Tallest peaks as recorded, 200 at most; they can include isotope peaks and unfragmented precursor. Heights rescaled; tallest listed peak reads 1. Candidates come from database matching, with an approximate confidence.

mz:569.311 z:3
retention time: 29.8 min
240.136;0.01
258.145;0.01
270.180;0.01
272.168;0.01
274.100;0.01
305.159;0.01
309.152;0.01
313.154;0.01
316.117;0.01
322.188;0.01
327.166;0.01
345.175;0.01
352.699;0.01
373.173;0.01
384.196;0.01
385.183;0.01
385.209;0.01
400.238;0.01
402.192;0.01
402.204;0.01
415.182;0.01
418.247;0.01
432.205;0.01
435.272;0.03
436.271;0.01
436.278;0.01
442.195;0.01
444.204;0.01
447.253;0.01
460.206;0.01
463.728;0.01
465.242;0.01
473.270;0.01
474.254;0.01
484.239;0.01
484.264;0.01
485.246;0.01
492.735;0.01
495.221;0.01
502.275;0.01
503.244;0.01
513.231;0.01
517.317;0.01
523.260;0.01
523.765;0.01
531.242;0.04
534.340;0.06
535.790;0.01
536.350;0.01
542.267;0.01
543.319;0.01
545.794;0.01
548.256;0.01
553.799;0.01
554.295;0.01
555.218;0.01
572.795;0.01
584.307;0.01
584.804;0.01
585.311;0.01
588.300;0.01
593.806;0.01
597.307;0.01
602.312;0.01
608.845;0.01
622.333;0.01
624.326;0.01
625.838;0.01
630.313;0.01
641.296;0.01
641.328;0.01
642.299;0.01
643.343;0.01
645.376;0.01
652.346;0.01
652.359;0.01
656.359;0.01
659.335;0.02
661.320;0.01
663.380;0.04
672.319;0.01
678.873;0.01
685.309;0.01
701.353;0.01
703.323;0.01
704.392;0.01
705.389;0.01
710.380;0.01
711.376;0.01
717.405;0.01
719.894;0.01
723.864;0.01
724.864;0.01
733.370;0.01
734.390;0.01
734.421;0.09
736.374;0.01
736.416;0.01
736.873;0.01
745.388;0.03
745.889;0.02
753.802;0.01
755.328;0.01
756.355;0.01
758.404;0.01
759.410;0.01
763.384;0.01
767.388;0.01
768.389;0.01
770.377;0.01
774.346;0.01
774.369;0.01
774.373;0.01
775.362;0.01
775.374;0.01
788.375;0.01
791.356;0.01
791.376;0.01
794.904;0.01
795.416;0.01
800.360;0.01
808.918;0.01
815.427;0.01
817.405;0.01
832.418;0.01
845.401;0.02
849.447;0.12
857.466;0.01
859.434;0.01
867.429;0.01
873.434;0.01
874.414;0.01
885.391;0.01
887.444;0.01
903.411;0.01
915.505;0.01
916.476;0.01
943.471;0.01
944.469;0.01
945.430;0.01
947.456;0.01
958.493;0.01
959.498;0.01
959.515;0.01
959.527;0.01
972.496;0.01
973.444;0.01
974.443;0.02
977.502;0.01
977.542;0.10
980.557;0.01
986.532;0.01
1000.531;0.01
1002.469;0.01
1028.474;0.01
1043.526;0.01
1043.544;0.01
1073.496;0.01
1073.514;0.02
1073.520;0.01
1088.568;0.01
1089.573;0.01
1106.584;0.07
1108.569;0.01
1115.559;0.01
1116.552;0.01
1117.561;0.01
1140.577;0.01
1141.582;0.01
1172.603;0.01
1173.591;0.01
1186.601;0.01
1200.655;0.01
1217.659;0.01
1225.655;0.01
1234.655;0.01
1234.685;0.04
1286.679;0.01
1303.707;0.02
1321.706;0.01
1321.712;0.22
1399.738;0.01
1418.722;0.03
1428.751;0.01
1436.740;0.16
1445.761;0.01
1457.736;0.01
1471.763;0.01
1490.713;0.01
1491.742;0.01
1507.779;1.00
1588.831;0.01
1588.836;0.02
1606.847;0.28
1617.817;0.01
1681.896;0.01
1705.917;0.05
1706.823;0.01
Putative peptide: VVADSKEKDAEVLFR (99%)
PTMs: none
Elemental formula: C75H124N20O25
Intensity explained: 80%
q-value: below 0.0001
From protein: Tetratricopeptide repeat protein (D1632_17585, A0A3M7L824)
Position in protein: 120-134
Order taken from the database: F14-R15
Annotation:
mz,ion
240.136,int(KE-18)
258.145,int(KE)
270.180,b3
305.159,y2-17
316.117,int(DAE)
322.188,y2
327.166,int(SKE-18)
345.175,int(SKE)
373.173,int(EKD)
385.209,b4
415.182,int(DAEV)
418.247,y3-17
435.272,y3
436.271,y3 iso1
436.278,y3 iso1
460.206,int(DSKE)
473.270,int(SKEK)
517.317,y4-17
534.340,y4
553.799,y9^2
645.376,y5-18
652.359,y11-18^2
663.380,y5
734.421,y6
745.388,y13-18^2
745.889,y13-18^2 iso1
795.416,y14-17^2
832.418,y7-17
849.447,y7
857.466,b8
959.527,y8-18
972.496,b9
977.542,y8
1043.544,b10
1088.568,y9-18
1089.573,y9-18 iso1
1106.584,y9
1217.659,y10-17
1234.685,y10
1303.707,y11-18
1321.712,y11
1418.722,y12-18
1436.740,y12
1507.779,y13
1588.836,y14-18
1606.847,y14
1705.917,prec

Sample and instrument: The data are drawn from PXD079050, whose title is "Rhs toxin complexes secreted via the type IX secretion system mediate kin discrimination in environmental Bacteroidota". Derived from Chryseobacterium nematophagum. The sample: material: culture supernatant (secreted proteins); genotype: wild type; time: overnight culture; extract: TCA precipitation. The sample was digested using trypsin. Tandem mass spectra were obtained on timsTOF HT.